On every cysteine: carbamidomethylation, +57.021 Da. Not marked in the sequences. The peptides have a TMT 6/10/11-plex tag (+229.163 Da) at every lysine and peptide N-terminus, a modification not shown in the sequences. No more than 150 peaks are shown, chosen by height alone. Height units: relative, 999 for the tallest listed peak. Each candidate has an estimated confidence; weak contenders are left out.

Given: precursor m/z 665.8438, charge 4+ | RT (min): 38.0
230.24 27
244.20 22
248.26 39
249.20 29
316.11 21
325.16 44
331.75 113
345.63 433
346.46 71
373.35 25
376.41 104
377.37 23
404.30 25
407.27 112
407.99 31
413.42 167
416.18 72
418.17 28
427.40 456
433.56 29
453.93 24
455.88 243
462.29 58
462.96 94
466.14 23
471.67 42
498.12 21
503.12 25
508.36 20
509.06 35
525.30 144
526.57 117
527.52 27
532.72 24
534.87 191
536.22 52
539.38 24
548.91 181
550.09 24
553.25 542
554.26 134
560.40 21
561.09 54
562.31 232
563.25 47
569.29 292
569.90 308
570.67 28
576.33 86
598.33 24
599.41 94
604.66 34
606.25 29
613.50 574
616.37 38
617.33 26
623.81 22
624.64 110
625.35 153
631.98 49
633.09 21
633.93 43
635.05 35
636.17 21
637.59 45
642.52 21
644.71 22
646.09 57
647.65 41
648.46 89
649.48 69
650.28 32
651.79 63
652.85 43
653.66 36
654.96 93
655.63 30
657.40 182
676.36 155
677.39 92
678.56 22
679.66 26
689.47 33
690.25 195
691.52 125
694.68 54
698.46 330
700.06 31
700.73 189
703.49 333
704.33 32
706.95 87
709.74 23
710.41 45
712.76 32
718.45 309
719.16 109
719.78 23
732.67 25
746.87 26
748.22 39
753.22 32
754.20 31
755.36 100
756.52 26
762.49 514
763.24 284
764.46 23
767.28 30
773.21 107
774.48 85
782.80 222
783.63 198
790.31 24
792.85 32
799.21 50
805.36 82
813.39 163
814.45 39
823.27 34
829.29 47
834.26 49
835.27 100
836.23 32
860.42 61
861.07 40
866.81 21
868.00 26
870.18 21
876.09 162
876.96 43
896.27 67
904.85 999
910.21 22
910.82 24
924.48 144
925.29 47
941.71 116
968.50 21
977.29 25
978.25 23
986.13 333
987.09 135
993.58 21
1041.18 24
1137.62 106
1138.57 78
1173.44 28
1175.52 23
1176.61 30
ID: DAHHYGWEVAQPVQHNWK
Confidence in the match: very high, 99%
Theoretical neutral mass: 2659.3450 Da | Intensity explained: 53% | Backbone bonds with an ion: 12 of 17 | Protein: Thioredoxin reductase 2, mitochondrial (Txnrd2, Q9JLT4) | Residues: 109-126 | Taxon: Mus musculus | Measured neutral mass: 2659.346 Da | Residues whose order the peaks leave open: D1-A2, V9-A10, P12-Q14, W17-K18
Interpreted peaks: b4^2+ at 345.63; y4^2+ at 407.27; b2 at 416.18; b5^2+ at 427.40; b6^2+ at 455.88; a3 at 525.30; b7^2+ at 548.91; b3 at 553.25; b3 iso1 at 554.26; y2 at 562.31; y2 iso1 at 563.25; y7^2+ at 569.29; b8^2+ at 613.50; y3 at 676.36; b4 at 690.25; b10^2+ at 698.46; y15^3+ at 703.49; y10^2+ at 718.45; b11^2+ at 762.49; y11^2+ at 782.80; y4 at 813.39; y4 iso1 at 814.45; b5-18 at 835.27; b5-18 iso1 at 836.23; y12^2+ at 876.09; y13^2+ at 904.85; b14^2+ or y5-17 at 924.48; y14^2+ at 986.13; y7 at 1137.62; y7 iso1 at 1138.57

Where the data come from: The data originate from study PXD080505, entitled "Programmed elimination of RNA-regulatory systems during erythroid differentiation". Species listed for the study: Homo sapiens and Mus musculus. Sample details: material: sorted blood reticulocytes; method: TMT multiplexed, SPS-MS3 with FAIMS; fraction: BPRP fraction 06. Protease: trypsin. Acquired with CID fragmentation. Fragment tolerance: 0.5 m/z.